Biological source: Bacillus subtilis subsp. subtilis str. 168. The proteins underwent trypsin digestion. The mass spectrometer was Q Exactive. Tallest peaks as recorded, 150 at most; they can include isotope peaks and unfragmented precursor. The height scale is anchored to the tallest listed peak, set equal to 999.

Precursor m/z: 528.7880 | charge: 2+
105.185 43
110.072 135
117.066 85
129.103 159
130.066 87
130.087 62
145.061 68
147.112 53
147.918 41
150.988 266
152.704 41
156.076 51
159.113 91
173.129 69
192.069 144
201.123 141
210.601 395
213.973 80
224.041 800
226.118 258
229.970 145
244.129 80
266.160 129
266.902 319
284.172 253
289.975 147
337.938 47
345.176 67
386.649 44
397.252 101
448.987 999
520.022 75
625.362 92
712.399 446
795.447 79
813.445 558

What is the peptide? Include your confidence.
GSVTSLDLHK (prob. 0.99)

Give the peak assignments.
imm. H (110.072); a_2 (117.066); y_1-H2O (129.103); y_1-NH3 (130.087); b_2 (145.061); y_1 (147.112); b_3-H2O (226.118); b_3 (244.129); y_2-H2O (266.160); y_2 (284.172); b_4 (345.176); y_3 (397.252); y_5 (625.362); y_6 (712.399); y_7 (813.445)

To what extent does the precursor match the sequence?
Referenced to the computed m/z of 528.7878, the error is +0.3 ppm.

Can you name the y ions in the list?
y1, y2, y3, y5, y6 and y7.

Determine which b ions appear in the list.
b2, b3 and b4.

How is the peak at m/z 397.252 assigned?
m/z 397.252: y_3, the last 3 residues (LHK), charge 1+.